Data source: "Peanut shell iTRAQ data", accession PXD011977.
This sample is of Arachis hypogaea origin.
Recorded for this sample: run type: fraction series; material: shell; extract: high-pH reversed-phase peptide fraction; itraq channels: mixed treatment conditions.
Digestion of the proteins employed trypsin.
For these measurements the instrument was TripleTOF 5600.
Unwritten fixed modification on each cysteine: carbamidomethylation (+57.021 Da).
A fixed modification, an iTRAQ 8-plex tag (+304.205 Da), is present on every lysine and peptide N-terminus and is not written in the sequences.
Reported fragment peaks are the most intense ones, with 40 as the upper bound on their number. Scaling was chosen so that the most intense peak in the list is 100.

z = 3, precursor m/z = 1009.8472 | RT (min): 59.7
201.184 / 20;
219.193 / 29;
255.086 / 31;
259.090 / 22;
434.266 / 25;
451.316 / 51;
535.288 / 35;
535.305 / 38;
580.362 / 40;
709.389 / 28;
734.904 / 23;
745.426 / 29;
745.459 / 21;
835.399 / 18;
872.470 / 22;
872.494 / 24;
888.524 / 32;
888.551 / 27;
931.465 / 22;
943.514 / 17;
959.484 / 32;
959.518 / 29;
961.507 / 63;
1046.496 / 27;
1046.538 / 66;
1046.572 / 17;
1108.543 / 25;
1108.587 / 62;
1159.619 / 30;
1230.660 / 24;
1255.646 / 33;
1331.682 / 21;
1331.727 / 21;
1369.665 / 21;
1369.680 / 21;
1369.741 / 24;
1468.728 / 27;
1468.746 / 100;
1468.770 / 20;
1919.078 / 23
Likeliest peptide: ETPLSEFFNVEVTALSSYEEK - secure
Modified residues: only the fixed ones; Monoisotopic mass: 3026.5586 Da; Cleavages seen: 15 of 20; Neutral mass: 3026.520 Da
Assigned peaks:
| m/z | ion |
|---|---|
| 451.316 | y1+ |
| 535.305 | b2+ |
| 580.362 | y2+ |
| 745.426 | b4+ |
| 872.470 | y4+ |
| 943.514 | b6-H2O+ |
| 959.484 | y5+ |
| 961.507 | b6+ |
| 1046.538 | y6+ |
| 1108.587 | b7+ |
| 1159.619 | y7+ |
| 1230.660 | y8+ |
| 1255.646 | b8+ |
| 1331.682 | y9+ |
| 1369.680 | b9+ |
| 1468.770 | b10+ |